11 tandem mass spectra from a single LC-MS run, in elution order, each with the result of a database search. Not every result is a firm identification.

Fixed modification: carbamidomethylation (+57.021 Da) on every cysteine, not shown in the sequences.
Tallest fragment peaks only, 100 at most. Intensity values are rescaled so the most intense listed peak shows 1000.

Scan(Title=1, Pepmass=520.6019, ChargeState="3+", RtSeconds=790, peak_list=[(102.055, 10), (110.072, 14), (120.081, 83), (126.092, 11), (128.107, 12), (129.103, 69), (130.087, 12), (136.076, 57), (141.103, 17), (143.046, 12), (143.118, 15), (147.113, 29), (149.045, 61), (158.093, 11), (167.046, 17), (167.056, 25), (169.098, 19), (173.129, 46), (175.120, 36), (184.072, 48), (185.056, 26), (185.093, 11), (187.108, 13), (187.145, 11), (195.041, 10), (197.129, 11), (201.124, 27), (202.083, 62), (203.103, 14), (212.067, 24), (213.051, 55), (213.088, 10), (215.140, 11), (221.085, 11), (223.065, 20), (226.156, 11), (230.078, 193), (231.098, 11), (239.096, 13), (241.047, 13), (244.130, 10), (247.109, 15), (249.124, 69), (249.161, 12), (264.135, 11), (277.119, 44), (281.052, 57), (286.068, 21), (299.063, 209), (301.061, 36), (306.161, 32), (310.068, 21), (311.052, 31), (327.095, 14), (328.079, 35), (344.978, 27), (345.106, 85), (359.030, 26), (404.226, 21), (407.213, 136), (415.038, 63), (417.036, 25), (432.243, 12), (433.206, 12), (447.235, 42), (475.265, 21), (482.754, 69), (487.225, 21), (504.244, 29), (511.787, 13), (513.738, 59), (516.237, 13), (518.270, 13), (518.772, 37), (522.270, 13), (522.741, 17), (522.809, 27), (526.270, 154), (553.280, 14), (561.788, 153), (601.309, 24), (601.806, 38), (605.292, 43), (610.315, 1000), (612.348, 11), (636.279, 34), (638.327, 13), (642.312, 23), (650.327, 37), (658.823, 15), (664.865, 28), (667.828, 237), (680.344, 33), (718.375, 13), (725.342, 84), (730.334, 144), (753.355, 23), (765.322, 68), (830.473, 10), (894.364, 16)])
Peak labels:
y1 +R 175.12
y3 +EE 433.21
y4 +A 504.24
y5 +T 605.29
y6 +L 718.38
y12²⁺ 680.34
b2 +VT 201.12
y1-NH3 158.09
a2 173.13
Imm-E 102.06
Top candidate: VTPKGETELTAEER - probable
PTMs: none | Calculated mass: 1558.7839 Da | Cleavages seen: 6 of 13 | Order taken from the database: V1-T2, P3-E8

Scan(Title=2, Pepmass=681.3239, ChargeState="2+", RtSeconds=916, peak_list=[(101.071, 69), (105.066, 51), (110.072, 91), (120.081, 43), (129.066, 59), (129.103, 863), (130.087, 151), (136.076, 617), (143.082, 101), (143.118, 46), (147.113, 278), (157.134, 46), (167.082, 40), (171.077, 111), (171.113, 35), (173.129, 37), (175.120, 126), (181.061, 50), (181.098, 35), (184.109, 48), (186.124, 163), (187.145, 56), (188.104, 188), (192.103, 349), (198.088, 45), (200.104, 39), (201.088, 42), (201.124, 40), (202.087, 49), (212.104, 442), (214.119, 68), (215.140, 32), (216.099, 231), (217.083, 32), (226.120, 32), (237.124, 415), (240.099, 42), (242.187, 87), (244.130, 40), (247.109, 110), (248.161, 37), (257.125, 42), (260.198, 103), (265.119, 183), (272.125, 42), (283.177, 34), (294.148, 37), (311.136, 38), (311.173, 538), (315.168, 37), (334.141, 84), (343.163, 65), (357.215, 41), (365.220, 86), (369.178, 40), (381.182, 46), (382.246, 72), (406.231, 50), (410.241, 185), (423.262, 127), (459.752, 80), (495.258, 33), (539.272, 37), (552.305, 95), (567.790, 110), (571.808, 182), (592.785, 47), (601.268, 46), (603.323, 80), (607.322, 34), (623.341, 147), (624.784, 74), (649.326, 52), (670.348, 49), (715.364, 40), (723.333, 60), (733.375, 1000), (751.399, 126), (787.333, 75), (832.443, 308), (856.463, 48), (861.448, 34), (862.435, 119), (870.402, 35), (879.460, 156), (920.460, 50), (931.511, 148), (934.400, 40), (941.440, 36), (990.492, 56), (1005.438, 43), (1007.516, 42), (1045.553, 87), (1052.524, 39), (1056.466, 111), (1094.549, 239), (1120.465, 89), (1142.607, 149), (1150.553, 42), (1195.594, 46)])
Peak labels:
y1 +K 147.11
y2 +M[+15.9949] 294.15
y3 +S 381.18
y5 +GY 601.27
y7 +GE 787.33
y8 +F 934.40
y9 +A 1005.44
y10 +D 1120.47
y11²⁺ +K 624.78
b2 +IK 242.19
b3 +D 357.22
y1-H2O 129.10
y1-NH3 130.09
y7-CH4SO 723.33
y8-CH4SO 870.40
y9-CH4SO 941.44
y10-CH4SO 1056.47
y11-CH4SO²⁺ 592.79
b4-H2O 410.24
prec-CH4SO²⁺ 649.33
Imm-F 120.08
Imm-Y 136.08
Top candidate: IKDAFGEGYSM[+15.9949]K - secure
PTMs: oxidation on M11 | Calculated mass: 1360.6333 Da | Cleavages seen: 9 of 11 | Order taken from the database: G6-E7, G8-Y9

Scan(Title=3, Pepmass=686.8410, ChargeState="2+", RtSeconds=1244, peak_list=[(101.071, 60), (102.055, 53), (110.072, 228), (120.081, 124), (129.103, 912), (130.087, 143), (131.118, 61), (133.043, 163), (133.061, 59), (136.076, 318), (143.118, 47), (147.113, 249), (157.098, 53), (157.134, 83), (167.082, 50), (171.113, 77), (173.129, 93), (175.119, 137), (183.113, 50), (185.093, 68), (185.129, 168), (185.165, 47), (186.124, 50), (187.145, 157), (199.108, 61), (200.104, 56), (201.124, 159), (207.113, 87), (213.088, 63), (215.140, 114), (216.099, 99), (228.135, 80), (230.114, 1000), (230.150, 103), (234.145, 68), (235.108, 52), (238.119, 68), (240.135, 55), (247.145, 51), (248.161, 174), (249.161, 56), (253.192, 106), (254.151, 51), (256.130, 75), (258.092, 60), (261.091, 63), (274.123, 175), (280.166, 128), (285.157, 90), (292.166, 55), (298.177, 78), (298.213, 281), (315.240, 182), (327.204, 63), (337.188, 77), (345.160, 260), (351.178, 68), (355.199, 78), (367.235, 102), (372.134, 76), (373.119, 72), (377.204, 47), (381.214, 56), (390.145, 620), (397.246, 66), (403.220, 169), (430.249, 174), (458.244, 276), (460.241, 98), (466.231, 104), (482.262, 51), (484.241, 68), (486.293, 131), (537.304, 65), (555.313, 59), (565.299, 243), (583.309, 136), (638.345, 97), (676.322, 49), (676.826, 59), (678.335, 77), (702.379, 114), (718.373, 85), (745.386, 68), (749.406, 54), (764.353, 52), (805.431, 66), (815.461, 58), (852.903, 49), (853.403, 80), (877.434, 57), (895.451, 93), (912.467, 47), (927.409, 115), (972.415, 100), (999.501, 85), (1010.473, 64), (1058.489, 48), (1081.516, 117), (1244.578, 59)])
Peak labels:
y1 +K 147.11
y2 +T 248.16
y3 +E 377.20
y9 895.45
y10 +D 1010.47
y11 +A 1081.52
y12 +Y 1244.58
b2 +KY 292.17
y1-H2O 129.10
y1-NH3 130.09
y2-H2O 230.15
y9-H2O 877.43
prec-NH3²⁺ 678.34
Imm-E 102.06
Imm-F 120.08
Imm-Y 136.08
Top candidate: KYADGGFGSLETK - probable
PTMs: none | Calculated mass: 1371.6670 Da | Cleavages seen: 7 of 12 | Order taken from the database: G5-L10

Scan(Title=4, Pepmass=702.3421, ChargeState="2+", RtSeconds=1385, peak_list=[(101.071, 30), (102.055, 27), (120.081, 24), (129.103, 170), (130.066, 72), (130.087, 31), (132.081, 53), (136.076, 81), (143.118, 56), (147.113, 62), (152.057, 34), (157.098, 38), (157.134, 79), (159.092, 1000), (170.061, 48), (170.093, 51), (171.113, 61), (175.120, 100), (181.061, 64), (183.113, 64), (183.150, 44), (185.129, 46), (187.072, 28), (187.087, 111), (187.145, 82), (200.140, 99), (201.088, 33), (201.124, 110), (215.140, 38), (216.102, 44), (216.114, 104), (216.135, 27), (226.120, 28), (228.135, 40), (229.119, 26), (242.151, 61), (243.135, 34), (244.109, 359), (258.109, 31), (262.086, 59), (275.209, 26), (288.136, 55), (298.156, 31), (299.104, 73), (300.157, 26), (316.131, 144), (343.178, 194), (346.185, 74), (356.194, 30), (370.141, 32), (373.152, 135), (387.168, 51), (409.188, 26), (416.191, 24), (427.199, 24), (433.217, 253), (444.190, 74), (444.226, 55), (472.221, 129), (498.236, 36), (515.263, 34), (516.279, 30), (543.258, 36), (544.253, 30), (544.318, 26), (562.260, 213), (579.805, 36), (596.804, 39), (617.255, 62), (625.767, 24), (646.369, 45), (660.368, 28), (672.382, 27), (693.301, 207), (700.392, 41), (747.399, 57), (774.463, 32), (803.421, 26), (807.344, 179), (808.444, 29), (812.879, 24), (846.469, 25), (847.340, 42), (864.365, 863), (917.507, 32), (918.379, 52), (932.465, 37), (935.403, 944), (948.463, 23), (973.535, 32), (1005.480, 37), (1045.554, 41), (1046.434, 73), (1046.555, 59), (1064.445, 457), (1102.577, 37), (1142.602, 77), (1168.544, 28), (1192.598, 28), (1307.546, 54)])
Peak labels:
y1 +R 175.12
y5 544.32
y6 +Q 672.38
y7 +M 803.42
y8 +E 932.47
y9 +I 1045.55
y10 +P 1142.60
b2 +NM[+15.9949] 262.09
b4 +PI 472.22
a4 444.23
Imm-Q 101.07
Imm-E 102.06
Top candidate: NM[+15.9949]PIEMQAAQVR - probable
PTMs: oxidation on M2 | Calculated mass: 1402.6697 Da | Cleavages seen: 7 of 11 | Order taken from the database: N1-M2, A8-V11

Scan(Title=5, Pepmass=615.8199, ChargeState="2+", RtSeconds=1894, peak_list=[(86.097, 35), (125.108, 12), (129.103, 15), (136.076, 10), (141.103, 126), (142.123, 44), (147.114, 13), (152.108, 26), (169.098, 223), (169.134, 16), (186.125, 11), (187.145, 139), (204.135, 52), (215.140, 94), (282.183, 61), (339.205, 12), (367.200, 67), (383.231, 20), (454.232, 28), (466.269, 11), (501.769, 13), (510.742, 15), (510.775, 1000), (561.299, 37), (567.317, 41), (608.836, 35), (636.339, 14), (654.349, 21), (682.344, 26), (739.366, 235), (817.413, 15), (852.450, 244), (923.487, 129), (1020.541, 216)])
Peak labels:
Imm-L/I 86.10
Top candidate: EGVTADDLAIAR - uncertain; else SRQGFSTRYK isolated at M+1 - outside chance
More than one sequence is compatible with the scan.

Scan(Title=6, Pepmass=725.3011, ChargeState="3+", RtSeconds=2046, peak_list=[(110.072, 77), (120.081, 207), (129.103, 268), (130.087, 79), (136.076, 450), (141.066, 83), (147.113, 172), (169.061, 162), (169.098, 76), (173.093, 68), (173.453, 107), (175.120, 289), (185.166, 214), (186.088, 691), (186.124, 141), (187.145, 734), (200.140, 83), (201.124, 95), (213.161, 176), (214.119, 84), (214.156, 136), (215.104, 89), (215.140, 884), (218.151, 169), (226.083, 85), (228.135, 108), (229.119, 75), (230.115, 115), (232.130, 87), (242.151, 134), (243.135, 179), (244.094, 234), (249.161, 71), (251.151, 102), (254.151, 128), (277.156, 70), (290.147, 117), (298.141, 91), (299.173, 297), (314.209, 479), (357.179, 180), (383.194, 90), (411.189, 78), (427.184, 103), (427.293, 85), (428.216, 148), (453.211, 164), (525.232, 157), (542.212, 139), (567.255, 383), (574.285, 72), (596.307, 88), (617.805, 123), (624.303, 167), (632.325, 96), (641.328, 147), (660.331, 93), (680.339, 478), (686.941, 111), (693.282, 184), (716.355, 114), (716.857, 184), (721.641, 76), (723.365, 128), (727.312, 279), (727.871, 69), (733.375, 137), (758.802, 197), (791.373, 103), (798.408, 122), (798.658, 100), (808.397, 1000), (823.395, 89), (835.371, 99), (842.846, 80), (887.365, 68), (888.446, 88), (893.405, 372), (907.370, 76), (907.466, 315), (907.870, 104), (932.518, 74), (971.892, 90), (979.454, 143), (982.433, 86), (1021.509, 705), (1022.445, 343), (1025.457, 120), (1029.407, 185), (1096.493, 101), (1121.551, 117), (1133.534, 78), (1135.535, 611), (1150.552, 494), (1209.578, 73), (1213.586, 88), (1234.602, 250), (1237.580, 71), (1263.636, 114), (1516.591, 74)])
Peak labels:
y2 +NV 232.13
b11²⁺ 693.28
b12 +M 1516.59
b12²⁺ 758.80
b14²⁺ +PA 842.85
b15²⁺ +E 907.37
b16²⁺ +E 971.89
y2-H2O 214.12
y2-NH3 215.10
b9-H2O²⁺ 542.21
Imm-H 110.07
Imm-F 120.08
Imm-Y 136.08
b15²⁺+i 907.87
Top candidate: CPACSHPYQHFMPAEENV - probable
PTMs: only the fixed ones | Calculated mass: 2172.8816 Da | Cleavages seen: 5 of 17 | Order taken from the database: C1-F11, P13-A14, N17-V18
Apparently also in the isolation window: ANLENVQLNYDR (2+), giving y1 175.12, b2 186.09, y2 290.15, b3 299.17, b4 428.22, y3 453.21, y4 567.26, b6 641.33, y5 680.34, y6 808.40, y7 907.47, y8 1021.51, y9 1150.55, y10 1263.64

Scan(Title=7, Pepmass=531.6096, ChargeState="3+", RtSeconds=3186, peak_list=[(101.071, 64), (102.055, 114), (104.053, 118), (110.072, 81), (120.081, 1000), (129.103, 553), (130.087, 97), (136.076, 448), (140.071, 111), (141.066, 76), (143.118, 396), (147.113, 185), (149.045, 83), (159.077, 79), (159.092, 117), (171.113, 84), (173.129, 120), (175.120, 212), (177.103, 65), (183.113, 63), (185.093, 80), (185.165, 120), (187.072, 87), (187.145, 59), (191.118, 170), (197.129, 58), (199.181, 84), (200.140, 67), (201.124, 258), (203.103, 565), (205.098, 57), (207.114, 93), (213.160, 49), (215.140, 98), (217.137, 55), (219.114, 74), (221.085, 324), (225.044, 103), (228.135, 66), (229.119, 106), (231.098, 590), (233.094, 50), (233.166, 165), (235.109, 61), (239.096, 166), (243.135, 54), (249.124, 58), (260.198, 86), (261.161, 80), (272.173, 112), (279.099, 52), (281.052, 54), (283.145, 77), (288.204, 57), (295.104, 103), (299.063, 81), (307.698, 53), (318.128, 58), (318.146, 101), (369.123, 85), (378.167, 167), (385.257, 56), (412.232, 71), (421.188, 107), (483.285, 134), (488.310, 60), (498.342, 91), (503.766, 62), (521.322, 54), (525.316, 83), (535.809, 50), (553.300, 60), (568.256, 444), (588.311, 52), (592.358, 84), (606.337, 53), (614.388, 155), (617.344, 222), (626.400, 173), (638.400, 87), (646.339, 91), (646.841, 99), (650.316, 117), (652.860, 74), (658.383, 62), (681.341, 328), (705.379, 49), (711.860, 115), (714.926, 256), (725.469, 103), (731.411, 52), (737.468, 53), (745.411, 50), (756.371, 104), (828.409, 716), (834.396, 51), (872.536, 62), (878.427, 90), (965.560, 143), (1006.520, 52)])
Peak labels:
y1 +K 147.11
y6 650.32
y8 +VE 878.43
y9 +K 1006.52
y9²⁺ 503.77
y10²⁺ +V 553.30
y11²⁺ +W 646.34
y12²⁺ +M 711.86
b2 +GL 171.11
y1-H2O 129.10
y1-NH3 130.09
a2 143.12
Imm-E 102.06
Imm-M 104.05
Imm-F 120.08
Imm-W 159.09
y11²⁺+i 646.84
Top candidate: GLMWVKVEPDGSFK - secure
PTMs: none | Calculated mass: 1591.8069 Da | Cleavages seen: 7 of 13 | Order taken from the database: G1-L2, V7-E8, P9-F13

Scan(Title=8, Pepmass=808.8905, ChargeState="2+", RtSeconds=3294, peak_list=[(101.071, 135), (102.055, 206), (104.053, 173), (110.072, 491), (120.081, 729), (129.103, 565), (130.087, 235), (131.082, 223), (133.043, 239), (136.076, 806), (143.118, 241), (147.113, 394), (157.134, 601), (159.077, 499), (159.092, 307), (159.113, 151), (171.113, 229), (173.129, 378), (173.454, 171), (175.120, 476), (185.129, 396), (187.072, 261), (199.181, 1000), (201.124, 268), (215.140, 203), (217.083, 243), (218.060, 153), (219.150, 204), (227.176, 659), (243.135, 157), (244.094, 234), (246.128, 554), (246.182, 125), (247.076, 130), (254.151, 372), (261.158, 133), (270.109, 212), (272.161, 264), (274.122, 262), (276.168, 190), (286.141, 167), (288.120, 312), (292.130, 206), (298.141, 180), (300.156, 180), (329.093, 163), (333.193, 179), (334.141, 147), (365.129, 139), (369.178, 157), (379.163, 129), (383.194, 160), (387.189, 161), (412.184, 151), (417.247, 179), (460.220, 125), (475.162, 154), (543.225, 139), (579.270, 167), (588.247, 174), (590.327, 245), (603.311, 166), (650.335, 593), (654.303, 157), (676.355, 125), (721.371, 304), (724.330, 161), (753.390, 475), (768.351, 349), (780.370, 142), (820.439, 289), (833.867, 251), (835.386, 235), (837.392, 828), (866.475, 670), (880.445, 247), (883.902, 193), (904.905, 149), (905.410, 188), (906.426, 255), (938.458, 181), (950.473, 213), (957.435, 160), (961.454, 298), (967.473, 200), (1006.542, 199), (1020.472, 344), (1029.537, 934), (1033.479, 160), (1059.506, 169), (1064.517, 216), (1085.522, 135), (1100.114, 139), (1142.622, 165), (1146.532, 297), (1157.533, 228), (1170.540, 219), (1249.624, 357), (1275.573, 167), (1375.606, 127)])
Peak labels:
y1 +R 175.12
y2 +T 276.17
y5 +NSL 590.33
y6 +Y 753.39
y7 +L 866.48
y8 +Y 1029.54
y9 +L 1142.62
b2 +MD 247.08
b4 +NN 475.16
b5 +L 588.25
Imm-M 104.05
Imm-Y 136.08
Top candidate: MDNNLYLYNSLTR - secure
PTMs: none | Calculated mass: 1615.7664 Da | Cleavages seen: 8 of 12 | Order taken from the database: M1-D2, N9-L11
Apparently also in the isolation window: VADTYNIGGFNEWK (2+), giving y1 147.11, b2 171.11, b3 286.14, y2 333.19, b4 387.19, y6 780.37, y7 837.39, y8 950.47, y9 1064.52

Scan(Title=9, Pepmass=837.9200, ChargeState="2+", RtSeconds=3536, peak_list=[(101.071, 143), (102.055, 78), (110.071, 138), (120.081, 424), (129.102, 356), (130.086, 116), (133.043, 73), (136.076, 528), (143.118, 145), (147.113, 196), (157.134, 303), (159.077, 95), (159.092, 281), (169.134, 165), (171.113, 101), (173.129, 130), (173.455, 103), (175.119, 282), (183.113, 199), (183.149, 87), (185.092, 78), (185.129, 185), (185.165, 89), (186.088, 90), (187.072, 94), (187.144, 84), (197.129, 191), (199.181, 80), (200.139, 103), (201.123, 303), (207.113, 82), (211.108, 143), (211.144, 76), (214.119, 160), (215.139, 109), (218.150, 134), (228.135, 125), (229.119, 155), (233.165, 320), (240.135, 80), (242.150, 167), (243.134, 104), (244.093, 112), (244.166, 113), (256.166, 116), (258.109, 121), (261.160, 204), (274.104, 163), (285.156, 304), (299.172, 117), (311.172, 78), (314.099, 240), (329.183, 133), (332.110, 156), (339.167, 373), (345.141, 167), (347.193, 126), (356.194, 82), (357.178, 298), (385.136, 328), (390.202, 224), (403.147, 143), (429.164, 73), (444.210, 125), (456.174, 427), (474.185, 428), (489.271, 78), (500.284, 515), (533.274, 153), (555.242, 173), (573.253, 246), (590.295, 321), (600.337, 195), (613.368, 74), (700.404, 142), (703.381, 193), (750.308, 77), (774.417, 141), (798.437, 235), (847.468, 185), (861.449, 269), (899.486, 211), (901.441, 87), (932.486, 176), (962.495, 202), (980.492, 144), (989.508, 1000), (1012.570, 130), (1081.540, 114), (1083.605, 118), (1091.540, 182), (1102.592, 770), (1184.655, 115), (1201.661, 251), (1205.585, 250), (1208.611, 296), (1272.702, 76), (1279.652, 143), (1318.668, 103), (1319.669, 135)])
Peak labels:
y1 +K 147.11
y2 +A 218.15
y3 +E 347.19
y4 +W 533.27
y5 +G 590.30
y6 +L 703.38
y7 +A 774.42
y8 +S 861.45
y9 +A 932.49
y10 +G 989.51
y11 +L 1102.59
y12 +V 1201.66
y13 +A 1272.70
b3 +ESD 332.11
b4 +A 403.15
b5 +A 474.19
b6 +V 573.25
y1-H2O 129.10
y1-NH3 130.09
y2-H2O 200.14
y2-NH3 201.12
y3-H2O 329.18
b3-H2O 314.10
b4-H2O 385.14
b5-H2O 456.17
b6-H2O 555.24
a1 102.06
int AAV 242.15
int DAA 258.11
int SDA 274.10
int SDAA 345.14
int DAAV 357.18
Imm-W 159.09
Top candidate: ESDAAVLGASALGWEAK - secure
PTMs: none | Calculated mass: 1673.8261 Da | Cleavages seen: 14 of 16 | Order taken from the database: E1-D3

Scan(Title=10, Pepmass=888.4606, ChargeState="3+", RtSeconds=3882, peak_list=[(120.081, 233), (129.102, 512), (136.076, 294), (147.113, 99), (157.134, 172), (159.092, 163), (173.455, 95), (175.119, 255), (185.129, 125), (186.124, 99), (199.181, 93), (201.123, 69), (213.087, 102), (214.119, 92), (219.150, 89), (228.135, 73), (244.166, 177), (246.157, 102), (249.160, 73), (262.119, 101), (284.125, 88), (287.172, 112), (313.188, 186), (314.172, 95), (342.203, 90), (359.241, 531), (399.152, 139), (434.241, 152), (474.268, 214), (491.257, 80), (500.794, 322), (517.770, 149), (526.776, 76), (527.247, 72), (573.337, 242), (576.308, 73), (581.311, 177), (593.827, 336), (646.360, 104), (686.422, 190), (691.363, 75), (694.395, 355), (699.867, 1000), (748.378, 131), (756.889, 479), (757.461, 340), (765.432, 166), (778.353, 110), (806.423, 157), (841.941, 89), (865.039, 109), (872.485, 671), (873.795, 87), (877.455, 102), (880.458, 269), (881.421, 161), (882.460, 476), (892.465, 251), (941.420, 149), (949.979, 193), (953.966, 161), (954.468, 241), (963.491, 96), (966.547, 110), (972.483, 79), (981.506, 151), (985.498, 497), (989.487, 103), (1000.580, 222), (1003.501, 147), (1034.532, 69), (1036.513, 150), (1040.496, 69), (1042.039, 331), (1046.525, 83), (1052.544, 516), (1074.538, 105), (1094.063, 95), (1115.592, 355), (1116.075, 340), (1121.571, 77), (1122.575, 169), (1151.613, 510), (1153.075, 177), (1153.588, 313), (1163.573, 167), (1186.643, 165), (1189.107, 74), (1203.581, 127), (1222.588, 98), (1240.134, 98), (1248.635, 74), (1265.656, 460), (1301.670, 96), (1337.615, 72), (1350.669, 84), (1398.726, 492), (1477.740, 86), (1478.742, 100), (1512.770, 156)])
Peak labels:
y1 +R 175.12
y2 +A 246.16
y3 +I 359.24
y4 +D 474.27
y5 +V 573.34
y6 +L 686.42
y7 +A 757.46
y8 +D 872.49
y9 +K 1000.58
y9²⁺ 500.79
y11 +AD 1186.64
y11²⁺ 593.83
y12 +D 1301.67
y13 +P 1398.73
y13²⁺ 699.87
y14 +N 1512.77
y14²⁺ 756.89
y15²⁺ +V 806.42
y16²⁺ +A 841.94
y17²⁺ +T 892.47
y18²⁺ +D 949.98
y19²⁺ +A 985.50
y20²⁺ +I 1042.04
y22²⁺ +FF 1189.11
b2 +KG 186.12
b3 +T 287.17
b4 +F 434.24
b5 +F 581.31
b6 +I 694.40
b7 +A 765.43
b8 +D 880.46
b9 +T 981.51
b9²⁺ 491.26
b10 +A 1052.54
b10²⁺ 526.78
b11 +V 1151.61
b11²⁺ 576.31
b12 +N 1265.66
b14 +PD 1477.74
b18²⁺ 953.97
b19²⁺ +A 989.49
b22²⁺ +LVD 1153.08
y14-NH3²⁺ 748.38
b9-H2O 963.49
b10-H2O 1034.53
b10-H2O²⁺ 517.77
b12-NH3 1248.64
prec-H2O³⁺ 882.46
int IA-CO 157.13
int IA 185.13
int PD 213.09
int VN 214.12
int PDA 284.13
int PDAD 399.15
int PDADK 527.25
Imm-F 120.08
b18²⁺+i 954.47
b14+i 1478.74
Top candidate: KGTFFIADTAVNPDADKDALVDIAR - secure
PTMs: none | Calculated mass: 2662.3602 Da | Cleavages seen: 22 of 24 | Order taken from the database: K1-G2, A15-D16

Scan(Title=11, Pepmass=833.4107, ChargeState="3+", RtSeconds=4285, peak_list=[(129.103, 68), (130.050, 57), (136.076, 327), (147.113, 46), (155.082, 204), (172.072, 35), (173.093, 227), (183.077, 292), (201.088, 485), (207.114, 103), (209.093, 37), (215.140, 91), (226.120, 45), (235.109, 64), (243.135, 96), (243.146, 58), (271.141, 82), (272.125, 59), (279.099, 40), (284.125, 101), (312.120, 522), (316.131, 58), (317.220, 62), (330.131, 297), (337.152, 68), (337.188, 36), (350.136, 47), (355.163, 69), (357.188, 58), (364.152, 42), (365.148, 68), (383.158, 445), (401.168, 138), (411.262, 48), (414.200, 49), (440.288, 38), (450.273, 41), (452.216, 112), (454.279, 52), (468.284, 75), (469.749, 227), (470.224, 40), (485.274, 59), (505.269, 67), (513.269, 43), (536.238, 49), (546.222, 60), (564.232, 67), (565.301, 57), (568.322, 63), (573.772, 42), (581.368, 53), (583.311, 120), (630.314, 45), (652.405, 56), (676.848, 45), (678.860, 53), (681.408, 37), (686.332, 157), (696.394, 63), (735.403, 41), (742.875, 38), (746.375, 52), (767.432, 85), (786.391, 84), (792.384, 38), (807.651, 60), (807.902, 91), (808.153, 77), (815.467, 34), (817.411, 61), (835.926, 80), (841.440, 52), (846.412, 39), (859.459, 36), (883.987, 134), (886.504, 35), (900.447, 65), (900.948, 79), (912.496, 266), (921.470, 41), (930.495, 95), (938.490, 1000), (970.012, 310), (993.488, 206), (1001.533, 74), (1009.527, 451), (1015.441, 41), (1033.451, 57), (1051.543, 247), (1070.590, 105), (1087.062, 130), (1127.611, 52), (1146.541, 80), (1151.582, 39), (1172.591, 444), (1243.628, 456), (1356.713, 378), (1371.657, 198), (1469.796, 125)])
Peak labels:
y1 +K 147.11
y7 846.41
y12 1371.66
y12²⁺ 686.33
y13²⁺ +L 742.88
y14²⁺ +S 786.39
y15²⁺ +V 835.93
y16²⁺ +E 900.45
y17²⁺ +W 993.49
b2 +LE 243.14
b4 +NG 414.20
b5 +V 513.27
y1-H2O 129.10
a2 215.14
a5 485.27
Imm-Y 136.08
y16²⁺+i 900.95
Top candidate: LENGVWEVSLPEDALHNGDLYK - probable
PTMs: none | Calculated mass: 2497.2125 Da | Cleavages seen: 10 of 21 | Order taken from the database: L1-E2, N3-G4, P11-L15, H16-Y21

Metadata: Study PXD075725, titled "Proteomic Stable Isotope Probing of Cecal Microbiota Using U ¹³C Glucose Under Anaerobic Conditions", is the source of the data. Conditions of this sample: organism: mouse cecal microbiota; treatment: 100% U-13C glucose labelling; medium: deoxygenated M9 medium with 0.3 g/L sodium thioglycolate; setting: anaerobic incubation. Protease: trypsin. The peptide ions were fragmented by HCD; the mass spectrometer was Orbitrap Fusion Lumos.